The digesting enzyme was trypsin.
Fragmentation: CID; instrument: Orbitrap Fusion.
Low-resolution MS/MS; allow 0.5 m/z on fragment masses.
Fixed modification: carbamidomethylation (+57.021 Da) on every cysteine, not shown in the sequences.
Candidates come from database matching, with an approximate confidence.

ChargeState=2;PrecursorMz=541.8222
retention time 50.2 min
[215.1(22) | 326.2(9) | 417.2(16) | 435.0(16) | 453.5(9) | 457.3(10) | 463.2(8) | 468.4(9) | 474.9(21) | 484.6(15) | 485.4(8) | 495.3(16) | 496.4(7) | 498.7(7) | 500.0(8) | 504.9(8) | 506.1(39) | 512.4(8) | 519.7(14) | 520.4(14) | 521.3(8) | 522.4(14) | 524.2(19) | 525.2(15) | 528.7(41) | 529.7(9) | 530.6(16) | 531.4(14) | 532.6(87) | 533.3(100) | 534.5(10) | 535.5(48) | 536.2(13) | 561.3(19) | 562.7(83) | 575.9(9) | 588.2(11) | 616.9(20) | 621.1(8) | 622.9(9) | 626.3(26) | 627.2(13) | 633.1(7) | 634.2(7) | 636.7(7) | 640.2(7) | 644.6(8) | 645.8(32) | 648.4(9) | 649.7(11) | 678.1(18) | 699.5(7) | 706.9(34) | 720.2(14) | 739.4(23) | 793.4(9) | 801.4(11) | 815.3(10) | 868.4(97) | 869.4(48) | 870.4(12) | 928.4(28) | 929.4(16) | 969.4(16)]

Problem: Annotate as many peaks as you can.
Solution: y_4 495.3; y_5 626.3; y_6 739.4; y_7 868.4; y_8 969.4; b_2 215.1; b_4 457.3; b_5 588.2; b_7 815.3; b_8 928.4; b_3-H2O 326.2; p-H2O²⁺ 532.6; y_4 isotope 496.4; y_5 isotope 627.2; y_7 isotope 869.4; b_8 isotope 929.4

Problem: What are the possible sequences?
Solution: ITELMQVLK(+8.01)
Confidence: 0.99

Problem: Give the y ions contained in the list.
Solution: y4, y5, y6, y7 and y8.

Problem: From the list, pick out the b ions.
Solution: b2, b4, b5, b7 and b8.

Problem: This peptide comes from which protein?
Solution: ATP-binding cassette sub-family D member 3 (ABCD3, P28288), residues 391 to 399.

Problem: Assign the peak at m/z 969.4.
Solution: m/z 969.4 is assigned as y_8, that is, the last 8 residues (TELMQVLK), charge 1+.